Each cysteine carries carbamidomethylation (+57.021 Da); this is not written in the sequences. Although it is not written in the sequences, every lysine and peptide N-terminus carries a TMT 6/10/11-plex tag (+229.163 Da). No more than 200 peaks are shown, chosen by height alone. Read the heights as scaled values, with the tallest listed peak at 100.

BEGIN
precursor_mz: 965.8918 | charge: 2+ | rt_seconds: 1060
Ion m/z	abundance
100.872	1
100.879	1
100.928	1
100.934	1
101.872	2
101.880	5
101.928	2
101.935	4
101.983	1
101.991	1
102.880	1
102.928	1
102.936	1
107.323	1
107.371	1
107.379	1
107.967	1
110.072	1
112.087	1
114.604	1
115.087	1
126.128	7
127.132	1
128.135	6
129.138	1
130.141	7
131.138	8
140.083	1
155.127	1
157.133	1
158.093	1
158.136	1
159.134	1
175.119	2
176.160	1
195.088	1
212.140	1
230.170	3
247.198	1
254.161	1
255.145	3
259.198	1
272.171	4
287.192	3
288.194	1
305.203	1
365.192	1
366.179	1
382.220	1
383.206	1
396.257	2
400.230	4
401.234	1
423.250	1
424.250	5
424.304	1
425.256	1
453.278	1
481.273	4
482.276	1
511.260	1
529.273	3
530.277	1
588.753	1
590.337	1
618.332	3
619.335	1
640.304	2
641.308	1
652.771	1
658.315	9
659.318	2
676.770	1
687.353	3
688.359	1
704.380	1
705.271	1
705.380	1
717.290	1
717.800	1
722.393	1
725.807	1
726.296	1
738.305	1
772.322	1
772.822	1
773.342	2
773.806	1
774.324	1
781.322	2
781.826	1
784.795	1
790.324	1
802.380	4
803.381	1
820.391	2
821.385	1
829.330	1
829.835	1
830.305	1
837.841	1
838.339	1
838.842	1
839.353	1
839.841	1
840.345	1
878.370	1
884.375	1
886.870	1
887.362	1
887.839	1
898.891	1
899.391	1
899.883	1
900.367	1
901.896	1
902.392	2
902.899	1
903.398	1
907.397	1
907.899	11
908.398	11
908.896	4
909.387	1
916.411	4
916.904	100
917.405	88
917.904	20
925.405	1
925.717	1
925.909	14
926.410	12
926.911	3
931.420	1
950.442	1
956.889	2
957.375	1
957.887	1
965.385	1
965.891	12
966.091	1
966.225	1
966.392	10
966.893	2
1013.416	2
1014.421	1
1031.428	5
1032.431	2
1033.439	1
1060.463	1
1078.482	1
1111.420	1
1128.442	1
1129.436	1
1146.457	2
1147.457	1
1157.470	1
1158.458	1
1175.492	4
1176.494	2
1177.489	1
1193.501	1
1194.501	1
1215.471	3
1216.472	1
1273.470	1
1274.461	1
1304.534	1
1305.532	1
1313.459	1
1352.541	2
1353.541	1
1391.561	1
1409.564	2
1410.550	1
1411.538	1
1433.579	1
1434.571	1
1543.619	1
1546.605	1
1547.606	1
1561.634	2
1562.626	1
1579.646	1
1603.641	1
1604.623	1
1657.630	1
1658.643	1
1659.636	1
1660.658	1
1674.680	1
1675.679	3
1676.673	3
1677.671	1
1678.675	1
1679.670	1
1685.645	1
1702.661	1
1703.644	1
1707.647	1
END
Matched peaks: 110.072 imm H | 112.087 imm R-NH3 | 126.128 tag reporter | 127.132 tag reporter | 128.135 tag reporter | 129.138 tag reporter | 130.141 tag reporter | 131.138 tag reporter | 158.093 y1-NH3 | 175.119 y1 | 195.088 int(HG) | 230.170 cleaved tag | 254.161 y2-H2O | 255.145 y2-NH3 | 259.198 a1 | 272.171 y2 | 287.192 b1 | 288.194 b1 isotope | 382.220 y3-H2O | 383.206 y3-NH3 | 396.257 a2 | 400.230 y3 | 401.234 y3 isotope | 424.250 b2 | 425.256 b2 isotope | 453.278 a3 | 481.273 b3 | 482.276 b3 isotope | 511.260 y4-H2O | 529.273 y4 | 530.277 y4 isotope | 590.337 a4 | 618.332 b4 | 619.335 b4 isotope | 640.304 y5-H2O | 641.308 y5-H2O isotope | 652.771 b10-H3PO4^2+ | 658.315 y5 | 659.318 y5 isotope | 676.770 y11-H3PO4^2+ | 687.353 b5-H3PO4 | 688.359 b5-H3PO4 isotope | 717.290 b11-H3PO4^2+ | 773.342 y6 | 773.806 y13-H3PO4^2+ | 781.322 b12-H3PO4^2+ | 781.826 b12-H3PO4^2+ isotope | 802.380 b6-H3PO4 | 803.381 b6-H3PO4 isotope | 830.305 b12^2+ | 884.375 y7-H2O | 902.392 y7 | 903.398 y7 isotope | 916.904 precursor-H3PO4^2+ | 917.405 precursor-H3PO4^2+ isotope | 917.904 precursor-H3PO4^2+ 2nd isotope | 931.420 b7-H3PO4 | 956.889 precursor-H2O^2+ | 957.375 precursor-NH3^2+ | 965.891 precursor^2+ | 966.392 precursor^2+ isotope | 966.893 precursor^2+ 2nd isotope | 1013.416 y8-H2O | 1014.421 y8-H2O isotope | 1031.428 y8 | 1032.431 y8 isotope | 1033.439 y8 2nd isotope | 1060.463 b8-H3PO4 | 1128.442 y9-H2O | 1129.436 y9-NH3 | 1146.457 y9 | 1147.457 y9 isotope | 1175.492 b9-H3PO4 | 1176.494 b9-H3PO4 isotope | 1177.489 b9-H3PO4 2nd isotope | 1215.471 y10-H3PO4 | 1216.472 y10-H3PO4 isotope | 1273.470 b9 | 1304.534 b10-H3PO4 | 1305.532 b10-H3PO4 isotope | 1313.459 y10 | 1352.541 y11-H3PO4 | 1353.541 y11-H3PO4 isotope | 1409.564 y12-H3PO4 | 1433.579 b11-H3PO4 | 1434.571 b11-H3PO4 isotope | 1546.605 y13-H3PO4 | 1547.606 y13-H3PO4 isotope | 1561.634 b12-H3PO4 | 1562.626 b12-H3PO4 isotope
Assignment: GHGHS[Phospho]DEEDEEQPR
Posterior probability: 0.99
Chemical formula: C71[13C]4H113N23[15N]O34P; Theoretical neutral mass: 1929.7693 Da; Precursor mass error: -0.1 ppm; Matched intensity: 75%; Protein: DDB1- and CUL4-associated factor 8 (Dcaf8, Q8N7N5); Observed mass: 1929.769 Da; Order not shown by the fragments: none

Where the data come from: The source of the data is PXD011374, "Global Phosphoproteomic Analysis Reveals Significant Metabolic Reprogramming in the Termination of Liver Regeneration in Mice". Biological source: Mus musculus. Liver lysed in 8 M urea, reduced, alkylated and trypsin-digested. Peptides TMT-labelled and pooled, fractionated by high-pH reverse-phase HPLC into 12 fractions, IMAC phosphopeptide enrichment, then LC-MS/MS on a Q Exactive Plus. The proteins were cleaved with trypsin. Peptides were fragmented with HCD and the spectra were recorded on Q Exactive Plus.